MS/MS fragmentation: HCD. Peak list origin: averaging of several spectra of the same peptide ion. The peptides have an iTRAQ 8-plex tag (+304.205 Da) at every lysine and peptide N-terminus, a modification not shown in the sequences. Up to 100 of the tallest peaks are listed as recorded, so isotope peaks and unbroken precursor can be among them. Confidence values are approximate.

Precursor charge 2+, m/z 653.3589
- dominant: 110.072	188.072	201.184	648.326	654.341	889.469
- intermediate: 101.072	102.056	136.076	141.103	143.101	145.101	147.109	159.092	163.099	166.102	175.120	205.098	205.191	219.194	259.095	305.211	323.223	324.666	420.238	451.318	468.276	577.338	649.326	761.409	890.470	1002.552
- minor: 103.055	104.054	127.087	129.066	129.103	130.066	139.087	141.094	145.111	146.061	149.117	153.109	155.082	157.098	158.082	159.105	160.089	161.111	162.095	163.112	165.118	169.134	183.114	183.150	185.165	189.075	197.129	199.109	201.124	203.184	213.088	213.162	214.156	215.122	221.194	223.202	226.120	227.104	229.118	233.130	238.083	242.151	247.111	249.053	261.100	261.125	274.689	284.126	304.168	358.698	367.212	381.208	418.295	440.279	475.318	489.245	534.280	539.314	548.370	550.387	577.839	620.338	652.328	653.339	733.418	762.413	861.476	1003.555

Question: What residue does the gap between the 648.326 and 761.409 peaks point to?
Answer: They sit 113.083 apart, and that matches leucine or isoleucine (L/I) (residue mass 113.084).

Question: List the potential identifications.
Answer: DNNIQLVW (very strong, 99%)

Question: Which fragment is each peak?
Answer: 101.07 Imm-Q, 159.09 Imm-W, 205.10 y1+, 304.17 y2+, 305.21 cleaved tag, 420.24 b1+, 534.28 b2+, 620.34 a3+, 648.33 b3+, 649.33 b3+ isotope, 733.42 a4+, 761.41 b4+, 762.41 b4+ isotope, 861.48 a5+, 889.47 b5+, 890.47 b5+ isotope, 1002.55 b6+, 1003.56 b6+ isotope

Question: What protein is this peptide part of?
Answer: Uncharacterized HTH-type transcriptional regulator YdjF (ydjF, P77721), residues 245 to 252.

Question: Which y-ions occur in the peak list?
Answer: y1 and y2.

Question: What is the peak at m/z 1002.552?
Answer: The peak at m/z 1002.552 is b6+: the first 6 residues (DNNIQL), charge 1+.